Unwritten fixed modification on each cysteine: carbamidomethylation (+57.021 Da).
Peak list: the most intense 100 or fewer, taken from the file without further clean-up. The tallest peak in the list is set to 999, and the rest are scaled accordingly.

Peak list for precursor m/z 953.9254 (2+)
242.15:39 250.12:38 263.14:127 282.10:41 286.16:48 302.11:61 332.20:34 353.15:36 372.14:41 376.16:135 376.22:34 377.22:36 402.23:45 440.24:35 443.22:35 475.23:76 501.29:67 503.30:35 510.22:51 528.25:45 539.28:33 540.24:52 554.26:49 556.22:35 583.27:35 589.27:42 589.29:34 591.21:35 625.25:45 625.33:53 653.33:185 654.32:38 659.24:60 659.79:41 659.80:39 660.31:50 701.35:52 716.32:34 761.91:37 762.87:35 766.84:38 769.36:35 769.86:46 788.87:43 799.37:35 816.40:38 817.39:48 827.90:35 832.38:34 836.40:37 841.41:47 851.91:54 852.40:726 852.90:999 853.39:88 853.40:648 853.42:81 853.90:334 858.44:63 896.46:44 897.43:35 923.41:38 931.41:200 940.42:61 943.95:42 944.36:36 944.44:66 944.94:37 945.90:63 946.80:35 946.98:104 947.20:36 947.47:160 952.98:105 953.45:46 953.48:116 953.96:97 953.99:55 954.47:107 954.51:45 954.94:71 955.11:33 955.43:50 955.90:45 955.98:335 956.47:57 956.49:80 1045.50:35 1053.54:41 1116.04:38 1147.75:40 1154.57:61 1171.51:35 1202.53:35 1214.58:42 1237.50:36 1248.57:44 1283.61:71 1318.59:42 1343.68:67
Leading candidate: VYINYYDMNAANVGWN
Certainty: 0.90
Chemical formula: C87H119N21O26S
Theoretical neutral mass: 1905.8356 Da
Precursor mass error: +0.3 ppm
Explained intensity: 12%
Neutral mass: 1905.836 Da
Cleavage: one end was not made by the enzyme
Fragment assignments:
931.41 b7
653.33 b5
376.16 y3
263.14 b2
475.23 y4
660.31 y6
589.27 y5
1318.59 b11
816.40 b6
1237.50 y11-NH3
799.37 b6-NH3
376.22 b3

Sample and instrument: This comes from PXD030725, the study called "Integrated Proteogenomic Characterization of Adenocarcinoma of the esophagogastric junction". The sample is from Homo sapiens. Protein cleavage by trypsin. Measurements were performed with autoflex as the instrument.